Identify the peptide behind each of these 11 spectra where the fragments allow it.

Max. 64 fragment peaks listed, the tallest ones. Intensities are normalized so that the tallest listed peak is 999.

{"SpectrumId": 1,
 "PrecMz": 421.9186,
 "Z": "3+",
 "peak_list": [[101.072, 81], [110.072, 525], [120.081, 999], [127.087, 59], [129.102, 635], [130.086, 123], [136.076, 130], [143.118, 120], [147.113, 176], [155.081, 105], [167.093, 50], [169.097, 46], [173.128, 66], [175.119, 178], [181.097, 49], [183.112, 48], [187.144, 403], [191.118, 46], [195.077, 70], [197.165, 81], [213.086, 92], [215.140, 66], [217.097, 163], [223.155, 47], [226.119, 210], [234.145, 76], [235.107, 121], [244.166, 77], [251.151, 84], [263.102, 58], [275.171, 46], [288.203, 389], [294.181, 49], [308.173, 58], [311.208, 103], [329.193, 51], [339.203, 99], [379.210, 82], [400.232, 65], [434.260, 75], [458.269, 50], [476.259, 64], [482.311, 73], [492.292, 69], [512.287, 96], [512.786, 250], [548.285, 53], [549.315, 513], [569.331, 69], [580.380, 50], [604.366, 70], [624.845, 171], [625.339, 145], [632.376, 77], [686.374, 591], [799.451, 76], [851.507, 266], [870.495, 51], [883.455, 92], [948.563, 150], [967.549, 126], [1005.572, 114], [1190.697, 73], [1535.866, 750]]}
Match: TLTPH(+57.02)LVGLGAK
Conf.: 35%
Not ruled out: none of these (65%)
Fragment ions: 147.113: y1 | 275.171: y3 | 851.507: y8 | 948.563: y9 | 215.140: b2 | 129.102: y1-H2O | 130.086: y1-NH3 | 187.144: a2 | 632.376: precursor^2+ | 110.072: imm(H)

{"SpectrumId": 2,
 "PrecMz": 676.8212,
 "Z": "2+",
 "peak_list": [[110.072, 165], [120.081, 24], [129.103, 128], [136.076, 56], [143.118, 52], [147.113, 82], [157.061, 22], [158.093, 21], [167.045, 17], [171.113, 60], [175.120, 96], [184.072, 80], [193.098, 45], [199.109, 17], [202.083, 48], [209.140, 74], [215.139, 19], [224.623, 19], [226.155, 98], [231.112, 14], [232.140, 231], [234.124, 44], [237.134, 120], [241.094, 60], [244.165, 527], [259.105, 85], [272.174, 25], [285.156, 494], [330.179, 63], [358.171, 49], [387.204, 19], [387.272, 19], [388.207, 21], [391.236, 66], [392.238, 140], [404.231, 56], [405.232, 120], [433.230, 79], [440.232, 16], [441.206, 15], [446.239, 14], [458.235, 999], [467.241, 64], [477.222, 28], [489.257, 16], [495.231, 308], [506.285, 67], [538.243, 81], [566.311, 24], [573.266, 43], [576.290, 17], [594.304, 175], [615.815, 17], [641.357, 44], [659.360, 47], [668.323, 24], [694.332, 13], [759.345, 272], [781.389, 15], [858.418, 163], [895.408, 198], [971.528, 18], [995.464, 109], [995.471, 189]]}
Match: (+57.02)-GSGVHVWDPEGR
Conf.: 70%
Not ruled out: none of these (30%)
Fragment ions: 175.120: y1 | 232.140: y2 | 458.235: y4 | 573.266: y5 | 759.345: y6 | 858.418: y7 | 995.471: y8 | 576.290: y10^2+ | 202.083: b2 | 259.105: b3 | 358.171: b4 | 495.231: b5 | 594.304: b6 | 895.408: b8 | 158.093: y1-NH3 | 440.232: y4-H2O | 441.206: y4-NH3 | 184.072: b2-H2O | 241.094: b3-H2O | 477.222: b5-H2O | 231.112: a3 | 330.179: a4 | 467.241: a5 | 209.140: internal-VH-CO | 237.134: internal-VH | 538.243: internal-HVWD | 110.072: imm(H)

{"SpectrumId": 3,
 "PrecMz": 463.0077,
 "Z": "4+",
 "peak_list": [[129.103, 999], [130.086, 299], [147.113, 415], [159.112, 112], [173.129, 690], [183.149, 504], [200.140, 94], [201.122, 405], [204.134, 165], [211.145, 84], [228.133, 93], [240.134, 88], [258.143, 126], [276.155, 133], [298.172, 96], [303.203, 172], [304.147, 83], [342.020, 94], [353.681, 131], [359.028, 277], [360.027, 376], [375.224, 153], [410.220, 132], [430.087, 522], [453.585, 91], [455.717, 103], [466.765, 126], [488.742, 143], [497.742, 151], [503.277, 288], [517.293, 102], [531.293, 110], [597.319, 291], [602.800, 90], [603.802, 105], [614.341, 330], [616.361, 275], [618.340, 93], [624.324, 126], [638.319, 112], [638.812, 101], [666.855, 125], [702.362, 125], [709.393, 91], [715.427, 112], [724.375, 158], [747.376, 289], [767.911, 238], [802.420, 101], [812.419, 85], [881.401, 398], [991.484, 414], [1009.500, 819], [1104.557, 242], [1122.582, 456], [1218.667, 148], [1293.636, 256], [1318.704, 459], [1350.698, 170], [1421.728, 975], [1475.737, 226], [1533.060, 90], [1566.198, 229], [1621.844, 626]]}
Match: no peptide assigned

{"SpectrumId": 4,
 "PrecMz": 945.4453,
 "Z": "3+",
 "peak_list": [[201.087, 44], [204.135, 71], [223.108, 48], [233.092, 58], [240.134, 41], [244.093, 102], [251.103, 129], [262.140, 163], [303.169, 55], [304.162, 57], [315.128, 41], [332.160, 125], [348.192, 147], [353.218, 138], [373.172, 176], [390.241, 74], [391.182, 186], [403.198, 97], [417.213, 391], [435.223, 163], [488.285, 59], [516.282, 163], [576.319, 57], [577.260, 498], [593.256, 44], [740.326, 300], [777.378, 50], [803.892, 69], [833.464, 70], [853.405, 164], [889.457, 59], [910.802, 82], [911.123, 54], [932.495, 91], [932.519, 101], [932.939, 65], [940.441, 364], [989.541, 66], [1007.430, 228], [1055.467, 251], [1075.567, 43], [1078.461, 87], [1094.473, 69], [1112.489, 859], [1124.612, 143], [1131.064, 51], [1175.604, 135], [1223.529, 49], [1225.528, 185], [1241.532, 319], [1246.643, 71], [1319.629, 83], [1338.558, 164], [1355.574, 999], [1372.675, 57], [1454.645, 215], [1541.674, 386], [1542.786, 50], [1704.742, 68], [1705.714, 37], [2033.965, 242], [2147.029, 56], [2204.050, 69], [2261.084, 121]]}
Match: EAEGGQGGLGLSNDEVEDEKEIWSVGK isolated at M+2
Conf.: 90%
Matched intensity: 9%
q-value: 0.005
Fragment ions: 204.135: y2 | 390.241: y4 | 576.319: y5 | 1075.567: y9 | 1319.629: y11 | 2033.965: y18 | 2147.029: y19 | 2204.050: y20 | 2261.084: y21 | 1131.064: y21^2+ | 201.087: b2

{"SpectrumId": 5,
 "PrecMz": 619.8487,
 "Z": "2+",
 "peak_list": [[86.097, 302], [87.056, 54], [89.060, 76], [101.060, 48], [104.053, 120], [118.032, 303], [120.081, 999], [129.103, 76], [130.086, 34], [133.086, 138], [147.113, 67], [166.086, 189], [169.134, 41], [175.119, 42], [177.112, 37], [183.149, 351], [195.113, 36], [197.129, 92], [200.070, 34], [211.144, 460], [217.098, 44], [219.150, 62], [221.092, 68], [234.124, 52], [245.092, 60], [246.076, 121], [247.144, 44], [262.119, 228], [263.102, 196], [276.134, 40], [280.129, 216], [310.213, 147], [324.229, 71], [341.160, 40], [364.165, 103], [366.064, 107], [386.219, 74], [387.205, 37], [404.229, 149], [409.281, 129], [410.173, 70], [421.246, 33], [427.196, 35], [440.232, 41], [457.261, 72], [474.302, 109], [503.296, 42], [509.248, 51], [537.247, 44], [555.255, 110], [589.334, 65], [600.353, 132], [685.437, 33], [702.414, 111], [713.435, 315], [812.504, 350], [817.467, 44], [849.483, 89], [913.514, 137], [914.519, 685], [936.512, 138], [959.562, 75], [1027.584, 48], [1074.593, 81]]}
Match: KFQPVIVFNF
Conf.: 99%
Matched intensity: 44%
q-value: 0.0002
Fragment ions: 166.086: y1 | 280.129: y2 | 427.196: y3 | 404.229: b3 | 600.353: b5 | 713.435: b6 | 812.504: b7 | 262.119: y2-H2O | 263.102: y2-NH3 | 410.173: y3-NH3 | 386.219: b3-H2O | 387.205: b3-NH3 | 685.437: a6 | 310.213: internal-PVI | 409.281: internal-PVIV | 86.097: imm(L/I) | 87.056: imm(N) | 120.081: imm(F)

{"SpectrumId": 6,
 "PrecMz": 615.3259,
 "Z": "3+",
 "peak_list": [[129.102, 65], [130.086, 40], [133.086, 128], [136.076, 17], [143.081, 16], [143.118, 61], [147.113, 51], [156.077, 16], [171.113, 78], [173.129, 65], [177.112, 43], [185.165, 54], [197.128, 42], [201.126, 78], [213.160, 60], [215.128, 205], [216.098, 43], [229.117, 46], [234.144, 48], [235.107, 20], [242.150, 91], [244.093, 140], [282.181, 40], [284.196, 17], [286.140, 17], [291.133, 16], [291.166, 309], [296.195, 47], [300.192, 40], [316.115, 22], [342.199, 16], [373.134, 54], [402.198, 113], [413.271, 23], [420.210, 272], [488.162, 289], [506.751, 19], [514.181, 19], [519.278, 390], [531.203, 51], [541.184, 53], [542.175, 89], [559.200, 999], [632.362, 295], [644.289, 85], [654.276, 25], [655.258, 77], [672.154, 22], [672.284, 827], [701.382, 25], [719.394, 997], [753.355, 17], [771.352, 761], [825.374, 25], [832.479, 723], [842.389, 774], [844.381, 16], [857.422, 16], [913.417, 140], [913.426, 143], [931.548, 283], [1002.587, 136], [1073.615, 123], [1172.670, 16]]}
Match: (+57.02)-ADEDAIVAAVLSIVEGSK
Conf.: 65%
Not ruled out: AD(+57.02)EDAIVAAVLSIVEGSK (5%); none of these (30%)
These differ only in where the modification sits.
Fragment ions (top candidate): 147.113: y1 | 234.144: y2 | 291.166: y3 | 420.210: y4 | 519.278: y5 | 632.362: y6 | 719.394: y7 | 832.479: y8 | 931.548: y9 | 1002.587: y10 | 1073.615: y11 | 244.093: b2 | 373.134: b3 | 488.162: b4 | 559.200: b5 | 672.284: b6 | 771.352: b7 | 842.389: b8 | 913.426: b9 | 129.102: y1-H2O | 130.086: y1-NH3 | 402.198: y4-H2O | 701.382: y7-H2O | 541.184: b5-H2O | 654.276: b6-H2O | 216.098: a2 | 531.203: a5 | 644.289: a6 | 143.081: internal-AA | 143.118: internal-VA-CO | 171.113: internal-VA | 185.165: internal-IV-CO | 213.160: internal-IV | 229.117: internal-VE | 242.150: internal-VAA | 282.181: internal-VLS-H2O | 284.196: internal-AIV | 286.140: internal-VEG | 300.192: internal-VLS | 316.115: internal-EDA

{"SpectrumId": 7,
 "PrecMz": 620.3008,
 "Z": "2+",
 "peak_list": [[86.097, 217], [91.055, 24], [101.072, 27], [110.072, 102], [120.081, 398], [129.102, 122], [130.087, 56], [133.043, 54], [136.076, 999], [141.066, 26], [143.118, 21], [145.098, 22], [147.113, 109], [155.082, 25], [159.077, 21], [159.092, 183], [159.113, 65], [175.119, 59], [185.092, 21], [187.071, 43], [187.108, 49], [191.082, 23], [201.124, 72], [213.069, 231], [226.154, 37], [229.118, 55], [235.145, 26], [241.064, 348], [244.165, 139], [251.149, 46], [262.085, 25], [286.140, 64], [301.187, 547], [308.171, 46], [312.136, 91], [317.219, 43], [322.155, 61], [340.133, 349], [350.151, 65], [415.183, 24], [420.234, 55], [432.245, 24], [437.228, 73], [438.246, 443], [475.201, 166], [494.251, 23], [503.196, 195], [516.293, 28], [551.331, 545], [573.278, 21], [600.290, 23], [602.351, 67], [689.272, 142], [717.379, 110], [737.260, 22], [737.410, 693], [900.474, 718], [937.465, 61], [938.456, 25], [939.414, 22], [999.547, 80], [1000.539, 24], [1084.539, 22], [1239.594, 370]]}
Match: C(+39.99)PVYWLHGPK
Conf.: 75%
Not ruled out: none of these (25%)
Fragment ions: 147.113: y1 | 244.165: y2 | 301.187: y3 | 438.246: y4 | 551.331: y5 | 737.410: y6 | 900.474: y7 | 999.547: y8 | 241.064: b2 | 340.133: b3 | 503.196: b4 | 689.272: b5 | 939.414: b7 | 129.102: y1-H2O | 130.087: y1-NH3 | 226.154: y2-H2O | 420.234: y4-H2O | 213.069: a2 | 312.136: a3 | 475.201: a4 | 1239.594: precursor | 155.082: internal-GP | 251.149: internal-LH | 308.171: internal-LHG | 322.155: internal-YW-CO | 350.151: internal-YW | 437.228: internal-WLH | 494.251: internal-WLHG | 600.290: internal-YWLH | 86.097: imm(L/I) | 110.072: imm(H) | 136.076: imm(Y) | 159.092: imm(W)

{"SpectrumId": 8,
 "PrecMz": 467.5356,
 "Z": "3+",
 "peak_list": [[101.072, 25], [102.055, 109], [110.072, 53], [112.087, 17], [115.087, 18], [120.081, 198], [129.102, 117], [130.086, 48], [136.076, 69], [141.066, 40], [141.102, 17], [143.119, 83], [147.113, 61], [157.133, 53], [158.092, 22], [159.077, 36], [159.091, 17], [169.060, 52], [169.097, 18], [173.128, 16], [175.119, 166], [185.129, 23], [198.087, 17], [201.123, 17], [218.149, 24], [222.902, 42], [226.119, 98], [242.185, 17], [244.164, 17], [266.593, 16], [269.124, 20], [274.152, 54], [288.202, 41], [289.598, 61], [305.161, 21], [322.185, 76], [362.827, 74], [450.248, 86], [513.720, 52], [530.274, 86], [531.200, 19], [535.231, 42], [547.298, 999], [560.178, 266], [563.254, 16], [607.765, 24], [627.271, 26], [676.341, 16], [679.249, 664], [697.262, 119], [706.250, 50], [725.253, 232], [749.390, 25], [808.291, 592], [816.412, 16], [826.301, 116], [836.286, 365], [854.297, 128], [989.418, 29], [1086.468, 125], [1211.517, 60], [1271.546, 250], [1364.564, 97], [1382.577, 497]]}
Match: no confident match

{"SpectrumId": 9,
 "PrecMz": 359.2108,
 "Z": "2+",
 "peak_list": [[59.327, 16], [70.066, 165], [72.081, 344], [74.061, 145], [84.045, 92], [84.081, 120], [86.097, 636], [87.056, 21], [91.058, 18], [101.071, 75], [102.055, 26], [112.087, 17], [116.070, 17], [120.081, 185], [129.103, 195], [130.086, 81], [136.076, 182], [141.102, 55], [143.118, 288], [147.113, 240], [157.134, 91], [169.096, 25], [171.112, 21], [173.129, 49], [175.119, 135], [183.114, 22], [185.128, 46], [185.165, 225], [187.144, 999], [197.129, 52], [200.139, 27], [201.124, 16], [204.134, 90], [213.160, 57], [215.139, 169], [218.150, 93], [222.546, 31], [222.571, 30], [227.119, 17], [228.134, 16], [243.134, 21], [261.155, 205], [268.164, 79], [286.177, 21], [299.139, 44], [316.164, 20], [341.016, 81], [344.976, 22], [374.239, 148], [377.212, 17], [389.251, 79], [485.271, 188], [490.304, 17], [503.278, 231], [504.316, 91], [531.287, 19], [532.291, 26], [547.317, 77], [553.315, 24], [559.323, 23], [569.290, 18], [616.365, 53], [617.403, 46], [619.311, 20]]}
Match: TLELGGK
Conf.: 99%
Matched intensity: 60%
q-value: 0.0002
Fragment ions: 147.113: y1 | 204.134: y2 | 261.155: y3 | 374.239: y4 | 503.278: y5 | 616.365: y6 | 215.139: b2 | 129.103: y1-H2O | 130.086: y1-NH3 | 485.271: y5-H2O | 197.129: b2-H2O | 74.061: a1 | 187.144: a2 | 143.118: internal-LG-CO | 171.112: internal-LG | 228.134: internal-LGG | 243.134: internal-LE | 84.045: imm(E-H2O) | 84.081: imm(K-NH3) | 86.097: imm(L/I) | 102.055: imm(E)

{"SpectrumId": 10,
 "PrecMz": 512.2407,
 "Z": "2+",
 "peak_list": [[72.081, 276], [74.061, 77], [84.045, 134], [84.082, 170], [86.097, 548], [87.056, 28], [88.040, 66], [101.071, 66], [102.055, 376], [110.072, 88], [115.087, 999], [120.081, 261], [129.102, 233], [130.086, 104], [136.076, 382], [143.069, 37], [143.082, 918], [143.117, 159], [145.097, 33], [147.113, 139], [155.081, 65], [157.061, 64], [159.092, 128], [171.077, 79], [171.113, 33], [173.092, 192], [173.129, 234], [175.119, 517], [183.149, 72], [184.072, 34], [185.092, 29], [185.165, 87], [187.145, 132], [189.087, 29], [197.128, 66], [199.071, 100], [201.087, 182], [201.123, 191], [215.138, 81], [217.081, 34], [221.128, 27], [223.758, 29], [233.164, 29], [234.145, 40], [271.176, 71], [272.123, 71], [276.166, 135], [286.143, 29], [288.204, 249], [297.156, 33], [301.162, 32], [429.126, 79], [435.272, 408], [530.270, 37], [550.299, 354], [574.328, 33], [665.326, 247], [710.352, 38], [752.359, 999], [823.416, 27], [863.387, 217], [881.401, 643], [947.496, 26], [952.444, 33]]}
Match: AAESDDFLR
Conf.: 99%
Matched intensity: 68%
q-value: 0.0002
Fragment ions: 175.119: y1 | 288.204: y2 | 435.272: y3 | 550.299: y4 | 665.326: y5 | 752.359: y6 | 881.401: y7 | 952.444: y8 | 143.082: b2 | 272.123: b3 | 271.176: y2-NH3 | 863.387: y7-H2O | 115.087: a2 | 173.092: internal-AE-CO | 189.087: internal-ES-CO | 199.071: internal-ES-H2O | 201.087: internal-AE | 217.081: internal-ES | 84.045: imm(E-H2O) | 86.097: imm(L/I) | 88.040: imm(D) | 102.055: imm(E) | 120.081: imm(F)

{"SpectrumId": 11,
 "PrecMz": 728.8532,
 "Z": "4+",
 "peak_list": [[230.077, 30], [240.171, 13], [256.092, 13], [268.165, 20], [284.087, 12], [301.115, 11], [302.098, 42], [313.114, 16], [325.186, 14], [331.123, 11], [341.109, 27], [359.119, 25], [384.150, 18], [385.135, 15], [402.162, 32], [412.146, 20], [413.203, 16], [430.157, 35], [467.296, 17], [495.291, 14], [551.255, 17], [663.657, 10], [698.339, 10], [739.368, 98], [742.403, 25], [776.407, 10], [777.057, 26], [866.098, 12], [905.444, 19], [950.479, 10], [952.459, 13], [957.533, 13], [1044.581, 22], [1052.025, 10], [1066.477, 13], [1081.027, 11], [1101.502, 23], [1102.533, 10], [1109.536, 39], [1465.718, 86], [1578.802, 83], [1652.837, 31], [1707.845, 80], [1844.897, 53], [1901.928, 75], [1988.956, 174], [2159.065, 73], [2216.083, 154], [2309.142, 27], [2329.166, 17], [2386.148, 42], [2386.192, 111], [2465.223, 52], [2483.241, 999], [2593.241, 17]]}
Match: AGN(+0.98)GEPGIGGLSGHELGSVRPAQGEFFDR
Conf.: 90%
Matched intensity: 81%
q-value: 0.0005
Fragment ions: 1465.718: y13 | 1578.802: y14 | 1707.845: y15 | 1844.897: y16 | 1901.928: y17 | 1988.956: y18 | 663.657: y18^3+ | 2159.065: y20 | 2216.083: y21 | 739.368: y21^3+ | 2329.166: y22 | 2386.192: y23 | 2483.241: y24 | 301.115: b4 | 430.157: b5 | 2465.223: y24-H2O | 284.087: b4-NH3 | 412.146: b5-H2O | 402.162: a5 | 230.077: internal-GN(+0.98)G | 268.165: internal-PGI | 302.098: internal-N(+0.98)GE | 325.186: internal-PGIG | 359.119: internal-GN(+0.98)GE | 495.291: internal-PGIGGL

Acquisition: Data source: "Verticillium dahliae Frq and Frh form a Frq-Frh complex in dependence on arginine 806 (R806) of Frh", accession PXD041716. Sample species: Verticillium dahliae JR2. Proteolytic enzyme: trypsin. Instrument for these spectra: Q Exactive HF. These are deconvoluted peaks, so an ion of higher charge, the precursor included, can appear at its 1+ m/z.